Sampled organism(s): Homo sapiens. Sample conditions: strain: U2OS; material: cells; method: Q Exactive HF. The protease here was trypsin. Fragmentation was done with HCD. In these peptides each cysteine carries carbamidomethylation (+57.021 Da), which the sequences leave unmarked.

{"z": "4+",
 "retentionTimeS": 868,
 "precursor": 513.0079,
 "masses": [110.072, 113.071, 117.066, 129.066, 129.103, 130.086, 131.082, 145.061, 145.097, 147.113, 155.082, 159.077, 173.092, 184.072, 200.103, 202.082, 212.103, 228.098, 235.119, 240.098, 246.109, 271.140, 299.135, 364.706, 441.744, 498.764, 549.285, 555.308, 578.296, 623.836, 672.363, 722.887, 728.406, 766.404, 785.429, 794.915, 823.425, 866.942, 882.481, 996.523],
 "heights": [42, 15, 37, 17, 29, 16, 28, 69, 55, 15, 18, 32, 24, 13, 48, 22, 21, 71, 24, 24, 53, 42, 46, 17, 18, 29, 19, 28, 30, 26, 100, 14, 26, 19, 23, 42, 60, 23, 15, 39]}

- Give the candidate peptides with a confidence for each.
  SGTASGGSTPHLGGPGPGRPSSK
Match probability: 0.99

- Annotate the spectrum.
  - y1, 147.113
- y7, 728.406
- y7^2, 364.706
- y8, 785.429
- y9, 882.481
- y9^2, 441.744
- y11, 996.523
- y11^2, 498.764
- y12^2, 555.308
- y13^2, 623.836
- y14^2, 672.363
- y15^2, 722.887
- y16^2, 766.404
- y17^2, 794.915
- y18^2, 823.425
- y18^3, 549.285
- y19^2, 866.942
- y19^3, 578.296
- b2, 145.061
- b3, 246.109
- y1-H2O, 129.103
- y1-NH3, 130.086
- b3-H2O, 228.098
- b4-H2O, 299.135
- a2, 117.066
- int GT-CO, 131.082
- int TA-CO, 145.097
- int GP, 155.082
- int GT, 159.077
- int TA, 173.092
- int SGG-H2O, 184.072
- int SGG, 202.082
- int GGP, 212.103
- int PH, 235.119
- Imm-H, 110.072

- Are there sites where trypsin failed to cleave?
  Zero.

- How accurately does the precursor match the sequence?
  The computed m/z is 513.0082; the error is therefore -0.5 ppm.

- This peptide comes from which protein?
  B-cell lymphoma/leukemia 11B (BCL11B, Q9C0K0), residues 768 to 790.

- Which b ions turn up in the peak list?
  b2 and b3.